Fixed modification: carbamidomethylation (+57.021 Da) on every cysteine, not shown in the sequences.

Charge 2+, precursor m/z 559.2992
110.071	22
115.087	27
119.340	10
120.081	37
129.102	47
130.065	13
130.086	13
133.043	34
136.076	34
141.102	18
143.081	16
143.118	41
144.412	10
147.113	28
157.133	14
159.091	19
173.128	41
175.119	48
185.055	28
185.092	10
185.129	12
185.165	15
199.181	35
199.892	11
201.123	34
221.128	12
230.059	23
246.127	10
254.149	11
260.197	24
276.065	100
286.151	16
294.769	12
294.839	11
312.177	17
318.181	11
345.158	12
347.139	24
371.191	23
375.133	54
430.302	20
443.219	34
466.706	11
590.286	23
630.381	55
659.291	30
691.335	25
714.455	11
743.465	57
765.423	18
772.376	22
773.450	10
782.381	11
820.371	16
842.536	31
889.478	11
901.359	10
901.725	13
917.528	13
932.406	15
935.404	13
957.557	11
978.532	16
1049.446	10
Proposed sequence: CDVIAEGIIK
Estimated probability: 99%
Alternative assignments: n/a
Mods: only the fixed ones | Formula: C48H84N12O16S | Theoretical neutral mass: 1116.5849 Da | Error: -0.9 ppm | Matched intensity: 36% | Source protein: Succinate--CoA ligase [ADP-forming] subunit beta, mitochondrial (A0A0F7SWJ9) | Position in protein: 356-365 | Organism: Phaffia rhodozyma
Peak annotations: y_1-18 (129.10), y_1-17 (130.09), a_1 (133.04), y_1 (147.11), y_2 (260.20), b_2 (276.07), a_3 (347.14), internal IAEG (371.19), b_3 (375.13), y_4 (430.30), y_6 (630.38), y_7 (743.47), y_8 (842.54), y_9 (957.56)

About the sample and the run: Taxon: Phaffia rhodozyma. Conditions of this sample: strain: CBS 6938; material: cells; time: 12 h culture; extract: K-ε-GG ubiquitin remnant peptide enrichment. Cleaved with trypsin. Recorded with HCD fragmentation (instrument: Q Exactive HF-X).